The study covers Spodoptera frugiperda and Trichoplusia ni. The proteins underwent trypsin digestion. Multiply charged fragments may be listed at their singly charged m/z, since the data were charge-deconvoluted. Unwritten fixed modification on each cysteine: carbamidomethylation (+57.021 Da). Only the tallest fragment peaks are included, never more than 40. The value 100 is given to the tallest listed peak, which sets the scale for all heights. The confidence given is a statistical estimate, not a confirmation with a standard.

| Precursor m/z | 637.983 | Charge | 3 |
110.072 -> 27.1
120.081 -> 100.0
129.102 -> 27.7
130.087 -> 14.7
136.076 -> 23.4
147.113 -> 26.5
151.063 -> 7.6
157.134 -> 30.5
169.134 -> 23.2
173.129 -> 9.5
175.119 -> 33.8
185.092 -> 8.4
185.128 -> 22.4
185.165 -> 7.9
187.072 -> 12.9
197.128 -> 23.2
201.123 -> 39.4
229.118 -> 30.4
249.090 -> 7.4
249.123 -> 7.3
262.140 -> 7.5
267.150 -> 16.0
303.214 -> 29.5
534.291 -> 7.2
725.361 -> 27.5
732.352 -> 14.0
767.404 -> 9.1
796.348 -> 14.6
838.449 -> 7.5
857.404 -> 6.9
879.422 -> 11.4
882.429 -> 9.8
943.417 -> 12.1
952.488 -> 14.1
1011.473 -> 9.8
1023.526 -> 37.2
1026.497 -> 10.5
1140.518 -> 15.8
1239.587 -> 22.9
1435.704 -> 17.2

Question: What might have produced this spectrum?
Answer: VEFTPVVEEN(deam)SVYDKR
ID confidence: 0.99

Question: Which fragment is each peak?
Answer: y1 +R 175.119, y2 +K 303.214, y6 767.404, y7 +N(deam) 882.429, y8 +E 1011.473, y9 +E 1140.518, y10 +V 1239.587, y12 +PV 1435.704, b2 +VE 229.118, a2 201.123, int(PV-CO) 169.134, int(PV) 197.128, int(FT) 249.123, F immonium 120.081, Y immonium 136.076

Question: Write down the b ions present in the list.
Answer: b2.

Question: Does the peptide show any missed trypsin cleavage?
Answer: Uncut after K15; total 1.

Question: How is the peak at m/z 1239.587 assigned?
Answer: Ion y10 is the peak at m/z 1239.587: the last 10 residues (VEENSVYDKR), charge 1+.

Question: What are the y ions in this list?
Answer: y1, y2, y6, y7, y8, y9, y10 and y12.